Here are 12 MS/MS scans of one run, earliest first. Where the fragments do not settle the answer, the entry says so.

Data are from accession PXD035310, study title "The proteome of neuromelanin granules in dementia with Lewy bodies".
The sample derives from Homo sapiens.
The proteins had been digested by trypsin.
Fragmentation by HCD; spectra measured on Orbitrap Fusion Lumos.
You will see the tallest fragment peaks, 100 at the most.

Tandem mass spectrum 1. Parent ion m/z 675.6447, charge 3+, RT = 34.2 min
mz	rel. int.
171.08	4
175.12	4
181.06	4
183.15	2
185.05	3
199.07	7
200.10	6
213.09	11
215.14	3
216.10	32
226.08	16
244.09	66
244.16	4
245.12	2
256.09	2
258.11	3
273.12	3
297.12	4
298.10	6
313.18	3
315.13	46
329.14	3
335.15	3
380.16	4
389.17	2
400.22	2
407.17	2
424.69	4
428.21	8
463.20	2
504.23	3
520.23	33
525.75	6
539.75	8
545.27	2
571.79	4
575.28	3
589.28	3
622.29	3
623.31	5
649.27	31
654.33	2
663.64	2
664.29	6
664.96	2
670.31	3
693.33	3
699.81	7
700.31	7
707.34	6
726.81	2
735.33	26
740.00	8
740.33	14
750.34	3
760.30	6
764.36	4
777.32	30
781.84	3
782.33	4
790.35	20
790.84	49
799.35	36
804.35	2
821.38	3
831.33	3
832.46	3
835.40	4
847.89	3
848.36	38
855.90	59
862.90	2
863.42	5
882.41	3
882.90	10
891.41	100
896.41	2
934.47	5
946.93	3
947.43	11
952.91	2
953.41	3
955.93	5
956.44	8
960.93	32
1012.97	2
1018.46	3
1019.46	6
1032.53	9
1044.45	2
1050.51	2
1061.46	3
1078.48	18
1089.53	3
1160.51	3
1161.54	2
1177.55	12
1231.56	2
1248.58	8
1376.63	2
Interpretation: NEAIQAAHD[Carbamidomethyl]AVAQEGQC[Carbamidomethyl]R - 50% or NEAIQAAH[Carbamidomethyl]DAVAQEGQC[Carbamidomethyl]R - 25%
Assigned peaks, taking the likeliest candidate:
891.41 y16^2+
244.09 b2
855.90 y15^2+
790.84 y14-NH3^2+
315.13 b3
848.36 y7
799.35 y14^2+
520.23 y4
216.10 a2
649.27 y5
777.32 y6
735.33 y13^2+
790.35 y14-H2O^2+
1078.48 b10
226.08 b2-H2O
1177.55 b11
947.43 y8
882.90 y16-NH3^2+
1248.58 b12
539.75 b10^2+
956.44 y17^2+ isotope
428.21 b4
700.31 y12^2+ isotope
699.81 y12^2+
200.10 int QA
760.30 y6-NH3
298.10 b3-NH3
664.29 y11^2+
955.93 y17^2+
380.16 y6-H2O^2+
835.40 b8
175.12 y1
297.12 b3-H2O
424.69 y7^2+
589.28 b11^2+
1018.46 y9
1160.51 b11-NH3
1061.46 b10-NH3
946.93 y17-H2O^2+
882.41 y16-H2O^2+
504.23 b9^2+
258.11 int QE
329.14 int AQE
831.33 y7-NH3
335.15 y2
313.18 int AIQ
726.81 y13-NH3^2+
400.22 a4
389.17 y6^2+
463.20 y3
1376.63 b13
1231.56 b12-NH3

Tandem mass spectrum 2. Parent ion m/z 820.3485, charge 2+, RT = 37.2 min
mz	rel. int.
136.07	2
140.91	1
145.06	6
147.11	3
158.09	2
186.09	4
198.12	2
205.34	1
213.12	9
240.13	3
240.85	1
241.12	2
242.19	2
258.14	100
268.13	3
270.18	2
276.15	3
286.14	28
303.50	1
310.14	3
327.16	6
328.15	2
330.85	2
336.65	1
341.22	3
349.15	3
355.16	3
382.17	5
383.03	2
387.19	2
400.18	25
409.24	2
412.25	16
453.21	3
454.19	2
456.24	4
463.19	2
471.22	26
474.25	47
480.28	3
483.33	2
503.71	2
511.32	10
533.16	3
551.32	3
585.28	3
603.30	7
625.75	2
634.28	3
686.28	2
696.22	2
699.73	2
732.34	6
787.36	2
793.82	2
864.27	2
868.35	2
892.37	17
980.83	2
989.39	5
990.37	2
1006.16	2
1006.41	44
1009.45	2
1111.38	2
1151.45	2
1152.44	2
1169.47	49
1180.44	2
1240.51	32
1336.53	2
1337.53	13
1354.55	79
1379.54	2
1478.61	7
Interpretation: D[Carbamidomethyl]INAYNC[Carbamidomethyl]EEPTEK - 35% or [Carbamidomethyl]-DINAYNC[Carbamidomethyl]EEPTEK - 20%
Assigned peaks, taking the likeliest candidate:
258.14 a2
1354.55 y11
1169.47 y9
474.25 y4
1006.41 y8
1240.51 y10
286.14 b2
471.22 b4
400.18 b3
892.37 y7
1337.53 y11-NH3
603.30 y5
145.06 a1
732.34 y6
382.17 b3-H2O
989.39 y8-NH3
186.09 int NA
456.24 y4-H2O
634.28 b5
349.15 int NAY
147.11 y1
453.21 b4-H2O
276.15 y2
585.28 y5-H2O
533.16 int NC[Carbamidomethyl]EE
268.13 b2-H2O
310.14 int EPT-H2O
158.09 int NA-CO
1336.53 y11-H2O
136.07 immonium Y
503.71 y8^2+
1151.45 y9-H2O
1152.44 y9-NH3
463.19 int NAYN
454.19 b4-NH3
328.15 int EPT

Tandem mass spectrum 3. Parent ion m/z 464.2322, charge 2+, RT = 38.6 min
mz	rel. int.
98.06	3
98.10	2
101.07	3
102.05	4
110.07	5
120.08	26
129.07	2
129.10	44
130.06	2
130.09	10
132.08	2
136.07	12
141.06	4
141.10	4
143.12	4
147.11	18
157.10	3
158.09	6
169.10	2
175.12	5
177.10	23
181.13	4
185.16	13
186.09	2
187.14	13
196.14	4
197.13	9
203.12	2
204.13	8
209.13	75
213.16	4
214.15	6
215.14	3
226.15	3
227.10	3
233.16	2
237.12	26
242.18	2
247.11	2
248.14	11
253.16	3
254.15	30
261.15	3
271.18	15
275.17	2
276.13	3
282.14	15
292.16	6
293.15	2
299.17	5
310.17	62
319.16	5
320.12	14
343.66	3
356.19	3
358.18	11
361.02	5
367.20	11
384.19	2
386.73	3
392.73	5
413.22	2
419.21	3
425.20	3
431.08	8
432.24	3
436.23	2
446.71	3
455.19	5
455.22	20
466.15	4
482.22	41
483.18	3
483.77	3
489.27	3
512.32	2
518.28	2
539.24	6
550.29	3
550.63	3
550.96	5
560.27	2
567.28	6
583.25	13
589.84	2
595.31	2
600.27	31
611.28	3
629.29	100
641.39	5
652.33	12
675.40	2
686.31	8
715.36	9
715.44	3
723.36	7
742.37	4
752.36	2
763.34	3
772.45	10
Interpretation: [Carbamidomethyl]-QIFGDYK - 75%
Assigned peaks:
629.29 y5
310.17 y2
129.10 y1-H2O
482.22 y4
600.27 b5-H2O
120.08 immonium F
455.22 precursor-H2O^2+
147.11 y1
282.14 b2-NH3
271.18 a2
320.12 int FGD
136.07 immonium Y
130.09 y1-NH3
292.16 y2-H2O
158.09 a1
299.17 b2
742.37 y6
101.07 immonium Q
611.28 y5-H2O
763.34 b6-H2O
483.18 int FGDY
425.20 y3
293.15 y2-NH3
186.09 b1

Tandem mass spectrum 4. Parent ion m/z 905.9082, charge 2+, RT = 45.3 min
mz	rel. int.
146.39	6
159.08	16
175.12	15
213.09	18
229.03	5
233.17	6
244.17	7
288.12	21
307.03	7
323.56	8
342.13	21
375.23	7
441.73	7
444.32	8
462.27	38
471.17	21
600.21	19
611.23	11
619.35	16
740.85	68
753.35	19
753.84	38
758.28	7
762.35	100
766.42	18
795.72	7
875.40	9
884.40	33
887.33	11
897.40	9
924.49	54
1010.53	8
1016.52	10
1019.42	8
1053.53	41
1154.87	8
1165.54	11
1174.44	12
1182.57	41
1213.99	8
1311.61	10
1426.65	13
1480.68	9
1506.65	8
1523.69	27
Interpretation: TGEPDEEEGTFR[Deamidated]SSIR - 90%
Backbone bonds with an ion: 11 of 15
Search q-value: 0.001
Protein match: Phospholemman (FXYD1, O00168)
Residues: 70-85
Assigned peaks:
762.35 y13^2+
924.49 y8
1053.53 y9
1182.57 y10
753.84 y13-NH3^2+
462.27 y4
1523.69 y13
342.13 int EPD
288.12 b3
471.17 int EPDE
753.35 y13-H2O^2+
600.21 int PDEEE
766.42 y6
213.09 int PD
159.08 b2
619.35 y5
175.12 y1
1174.44 b11-H2O
887.33 b8
1165.54 y10-NH3
611.23 b6-H2O
1311.61 y11
758.28 b7
375.23 y3

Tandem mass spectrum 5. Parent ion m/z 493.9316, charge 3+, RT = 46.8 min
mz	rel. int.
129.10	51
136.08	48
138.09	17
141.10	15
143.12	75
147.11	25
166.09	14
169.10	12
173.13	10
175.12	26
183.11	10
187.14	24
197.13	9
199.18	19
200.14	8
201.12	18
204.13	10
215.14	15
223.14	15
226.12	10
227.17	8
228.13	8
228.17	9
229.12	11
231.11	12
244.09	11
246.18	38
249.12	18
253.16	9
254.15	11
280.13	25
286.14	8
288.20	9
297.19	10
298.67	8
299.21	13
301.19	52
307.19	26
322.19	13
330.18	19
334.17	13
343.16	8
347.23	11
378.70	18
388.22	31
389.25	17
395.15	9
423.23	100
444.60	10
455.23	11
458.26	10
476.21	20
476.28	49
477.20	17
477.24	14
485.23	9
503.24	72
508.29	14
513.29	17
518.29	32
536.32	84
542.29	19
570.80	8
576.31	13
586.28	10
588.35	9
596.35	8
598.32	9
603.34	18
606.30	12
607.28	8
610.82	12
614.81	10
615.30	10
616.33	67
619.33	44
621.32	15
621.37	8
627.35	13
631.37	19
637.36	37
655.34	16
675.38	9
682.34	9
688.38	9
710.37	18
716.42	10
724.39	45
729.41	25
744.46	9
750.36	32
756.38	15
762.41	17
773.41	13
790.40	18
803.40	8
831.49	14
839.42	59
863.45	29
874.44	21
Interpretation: [Carbamidomethyl]-IKNEVDSTLTFR - 75%
Assigned peaks:
423.23 y3
536.32 y4
143.12 a1
839.42 y7
724.39 y6
637.36 y5
175.12 y1
542.29 b4
378.70 b6^2+
655.34 y11^2+
141.10 b2-H2O^2+
756.38 b6
322.19 y2
299.21 b2
343.16 int NEV
570.80 b10-H2O^2+
Likely also present: TKEVYELLDSPGK (3+), giving y1 147.11, y2 204.13, y3 301.19, y4 388.22, b4 458.26, y5 503.24, y6 616.33, b5 621.32, y7 729.41, b6 750.36, b7 863.45

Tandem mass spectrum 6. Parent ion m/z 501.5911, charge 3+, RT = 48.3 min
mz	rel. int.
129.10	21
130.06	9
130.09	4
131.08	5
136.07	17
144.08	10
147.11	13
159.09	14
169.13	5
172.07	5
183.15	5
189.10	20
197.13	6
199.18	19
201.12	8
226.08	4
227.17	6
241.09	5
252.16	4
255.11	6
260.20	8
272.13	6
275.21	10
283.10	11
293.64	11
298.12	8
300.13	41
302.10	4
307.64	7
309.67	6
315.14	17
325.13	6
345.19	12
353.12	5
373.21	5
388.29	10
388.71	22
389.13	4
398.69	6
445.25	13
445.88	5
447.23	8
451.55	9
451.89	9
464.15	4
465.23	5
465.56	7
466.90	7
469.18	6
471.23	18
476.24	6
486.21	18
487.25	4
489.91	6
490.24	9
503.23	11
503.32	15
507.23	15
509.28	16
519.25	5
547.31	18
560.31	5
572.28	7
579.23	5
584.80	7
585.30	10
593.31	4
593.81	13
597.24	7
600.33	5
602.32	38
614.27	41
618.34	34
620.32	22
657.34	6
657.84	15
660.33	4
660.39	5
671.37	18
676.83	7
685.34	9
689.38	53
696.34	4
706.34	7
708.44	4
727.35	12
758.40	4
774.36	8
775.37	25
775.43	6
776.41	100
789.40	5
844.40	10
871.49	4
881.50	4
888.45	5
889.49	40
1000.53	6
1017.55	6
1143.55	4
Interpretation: [Carbamidomethyl]-NQWQLSADDLKK - 85%
Backbone bonds with an ion: 11 of 11
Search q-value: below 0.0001
Protein match: 2',3'-cyclic-nucleotide 3'-phosphodiesterase (CNP, P09543)
Residues: 165-176
Assigned peaks:
776.41 y7
689.38 y6
614.27 b4
300.13 b2
889.49 y8
602.32 y10^2+
618.34 y5
388.71 y7^2+
129.10 y1-H2O
486.21 b3
671.37 y6-H2O
315.14 int QW
509.28 y9^2+
657.84 y11-NH3^2+
503.32 y4
159.09 immonium W
445.25 y8^2+
593.81 y10-NH3^2+
147.11 y1
345.19 y6^2+
727.35 b5
283.10 b2-NH3
275.21 y2
144.08 a1
388.29 y3
201.12 int LS
597.24 b4-NH3
657.34 y11-H2O^2+
1000.53 y9-NH3
272.13 a2
1017.55 y9
469.18 b3-NH3
309.67 y5^2+
172.07 b1
600.33 y5-H2O
593.31 y10-H2O^2+
758.40 y7-H2O
252.16 y4^2+
389.13 int SADD
302.10 int ADD
130.09 y1-NH3

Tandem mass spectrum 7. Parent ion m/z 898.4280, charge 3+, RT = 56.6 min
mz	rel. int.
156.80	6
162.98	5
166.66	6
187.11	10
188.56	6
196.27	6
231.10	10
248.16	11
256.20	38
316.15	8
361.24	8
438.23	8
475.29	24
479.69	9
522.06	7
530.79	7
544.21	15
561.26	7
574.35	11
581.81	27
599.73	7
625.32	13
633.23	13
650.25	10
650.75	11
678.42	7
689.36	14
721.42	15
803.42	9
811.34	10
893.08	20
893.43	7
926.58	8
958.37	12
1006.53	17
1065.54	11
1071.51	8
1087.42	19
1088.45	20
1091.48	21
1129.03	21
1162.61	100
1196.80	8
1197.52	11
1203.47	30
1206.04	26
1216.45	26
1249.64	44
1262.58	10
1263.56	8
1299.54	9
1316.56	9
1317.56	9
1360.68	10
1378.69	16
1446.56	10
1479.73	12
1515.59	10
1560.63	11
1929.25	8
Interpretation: [Carbamidomethyl]-LLTQHENIKNEIDNYEEDYQK - 25% or LLTQH[Carbamidomethyl]ENIKNEIDNYEEDYQK - 10%
Assigned peaks, taking the likeliest candidate:
256.20 a2
1203.47 y9
1088.45 y8
1006.53 b8
689.36 b11^2+
1360.68 b11-NH3
811.34 y6
1317.56 y10 isotope
1316.56 y10
803.42 b13^2+
1299.54 y10-NH3
438.23 y3

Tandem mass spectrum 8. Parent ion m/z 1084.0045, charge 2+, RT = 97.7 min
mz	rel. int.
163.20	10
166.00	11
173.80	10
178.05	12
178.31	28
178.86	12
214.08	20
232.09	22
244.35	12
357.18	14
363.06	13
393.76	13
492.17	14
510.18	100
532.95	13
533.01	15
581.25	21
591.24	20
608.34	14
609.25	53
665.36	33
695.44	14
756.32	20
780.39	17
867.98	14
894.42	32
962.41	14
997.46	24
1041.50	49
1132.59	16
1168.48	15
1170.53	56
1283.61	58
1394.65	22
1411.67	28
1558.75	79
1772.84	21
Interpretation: [Carbamidomethyl]-SSYDVFQLEFNDGAYNIK - 70%
Assigned peaks:
510.18 b4
1558.75 y13
1283.61 y11
1170.53 y10
609.25 b5
1041.50 y9
665.36 y6
894.42 y8
1411.67 y12
997.46 b8
232.09 b2
1394.65 y12-NH3
1772.84 y15
581.25 a5
591.24 b5-H2O
214.08 b2-H2O
756.32 b6
780.39 y7
608.34 y5
492.17 b4-H2O

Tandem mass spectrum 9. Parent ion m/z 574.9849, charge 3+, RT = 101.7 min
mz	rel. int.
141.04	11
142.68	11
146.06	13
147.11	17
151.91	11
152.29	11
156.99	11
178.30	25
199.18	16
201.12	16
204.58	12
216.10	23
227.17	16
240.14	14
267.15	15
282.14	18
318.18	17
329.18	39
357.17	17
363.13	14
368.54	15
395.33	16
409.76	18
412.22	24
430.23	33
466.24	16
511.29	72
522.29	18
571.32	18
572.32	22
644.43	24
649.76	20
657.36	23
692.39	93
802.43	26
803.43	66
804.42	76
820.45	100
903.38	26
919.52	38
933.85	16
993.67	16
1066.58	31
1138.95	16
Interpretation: [Carbamidomethyl]-SALTVQFVQGIFVEK - 75%
Assigned peaks:
820.45 y7
692.39 y6
804.42 b7
511.29 b5-H2O
803.43 y7-NH3
329.18 b3
919.52 y8
430.23 b4
1066.58 y9
802.43 y7-H2O
412.22 b4-H2O
216.10 b2
657.36 b6
522.29 y4
318.18 int GIF
147.11 y1
201.12 int TV

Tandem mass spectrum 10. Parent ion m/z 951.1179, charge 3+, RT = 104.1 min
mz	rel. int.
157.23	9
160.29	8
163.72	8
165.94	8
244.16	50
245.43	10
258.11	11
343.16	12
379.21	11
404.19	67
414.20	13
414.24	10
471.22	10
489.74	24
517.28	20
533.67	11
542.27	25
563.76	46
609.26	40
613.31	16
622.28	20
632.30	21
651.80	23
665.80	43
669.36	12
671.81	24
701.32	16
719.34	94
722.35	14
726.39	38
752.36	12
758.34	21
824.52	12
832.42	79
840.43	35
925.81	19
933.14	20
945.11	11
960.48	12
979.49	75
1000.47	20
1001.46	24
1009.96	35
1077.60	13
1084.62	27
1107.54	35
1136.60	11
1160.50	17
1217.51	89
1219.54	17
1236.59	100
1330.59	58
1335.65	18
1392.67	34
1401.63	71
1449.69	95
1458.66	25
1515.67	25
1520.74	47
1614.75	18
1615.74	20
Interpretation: MDSLVTANTKFC[Carbamidomethyl]FDLFQEIGKDDR at M+1 - 40%
Assigned peaks:
832.42 y7
1107.54 y9
1009.96 b17^2+
1515.67 b13
1001.46 b17-NH3^2+
758.34 b13^2+
1335.65 y11
960.48 y8
945.11 precursor-NH3^3+

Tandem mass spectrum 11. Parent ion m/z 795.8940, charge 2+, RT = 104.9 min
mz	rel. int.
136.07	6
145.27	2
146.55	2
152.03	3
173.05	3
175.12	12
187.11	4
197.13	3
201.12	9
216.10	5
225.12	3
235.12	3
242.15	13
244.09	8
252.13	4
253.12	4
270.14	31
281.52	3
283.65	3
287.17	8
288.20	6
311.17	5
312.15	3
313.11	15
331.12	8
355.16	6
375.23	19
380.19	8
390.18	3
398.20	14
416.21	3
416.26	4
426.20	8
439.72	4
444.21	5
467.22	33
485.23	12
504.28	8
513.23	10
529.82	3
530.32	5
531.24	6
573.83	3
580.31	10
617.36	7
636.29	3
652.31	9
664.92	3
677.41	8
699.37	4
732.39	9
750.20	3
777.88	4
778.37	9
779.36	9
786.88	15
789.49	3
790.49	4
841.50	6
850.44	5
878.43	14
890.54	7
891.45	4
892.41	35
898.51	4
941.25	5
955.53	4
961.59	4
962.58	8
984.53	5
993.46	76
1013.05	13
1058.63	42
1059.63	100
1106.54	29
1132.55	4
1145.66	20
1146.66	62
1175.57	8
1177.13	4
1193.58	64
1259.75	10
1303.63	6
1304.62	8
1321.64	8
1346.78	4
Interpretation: [Formyl]-QLQSLTC[Carbamidomethyl]DLESLR - 80%
Assigned peaks:
993.46 y8
1193.58 y10
892.41 y7
467.22 b4-H2O
270.14 b2
1106.54 y9
375.23 y3
786.88 precursor-H2O^2+
398.20 b3
242.15 a2
485.23 b4
175.12 y1
580.31 b5-H2O
652.31 y11-H2O^2+
201.12 int SL
732.39 y6
380.19 b3-H2O
1175.57 y10-H2O
504.28 y4
1321.64 y11
1304.62 y11-NH3
617.36 y5
288.20 y2
1303.63 y11-H2O
216.10 int QS
252.13 b2-H2O
699.37 b6
253.12 b2-NH3

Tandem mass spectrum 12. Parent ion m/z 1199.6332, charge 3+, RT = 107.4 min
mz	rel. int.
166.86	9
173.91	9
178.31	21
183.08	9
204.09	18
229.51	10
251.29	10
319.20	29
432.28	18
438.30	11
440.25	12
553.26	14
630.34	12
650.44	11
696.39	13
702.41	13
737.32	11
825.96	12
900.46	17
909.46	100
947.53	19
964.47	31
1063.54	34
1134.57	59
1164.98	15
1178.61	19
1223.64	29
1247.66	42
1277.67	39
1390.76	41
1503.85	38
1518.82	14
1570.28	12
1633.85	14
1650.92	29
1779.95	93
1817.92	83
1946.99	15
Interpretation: GITSVVPSHQATVLLFEPSN[Deamidated]GTLLAVM[Oxidation]DGNVITAK - 85%
Backbone bonds with an ion: 15 of 34
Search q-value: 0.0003
Protein match: Ketimine reductase mu-crystallin (CRYM, Q14894)
Residues: 84-118
Assigned peaks:
909.46 y18^2+
1779.95 b17
1817.92 y18
1134.57 y11
1247.66 y12
1390.76 b14
1277.67 b13
1503.85 b15
1063.54 y10
964.47 y9
319.20 y3
1650.92 b16
1223.64 b24-NH3^2+
1178.61 b12
432.28 y4
900.46 y18-H2O^2+
1946.99 y19
1518.82 y15
1633.85 y16
702.41 y7
630.34 b13-H2O^2+
440.25 b5-H2O
825.96 b16^2+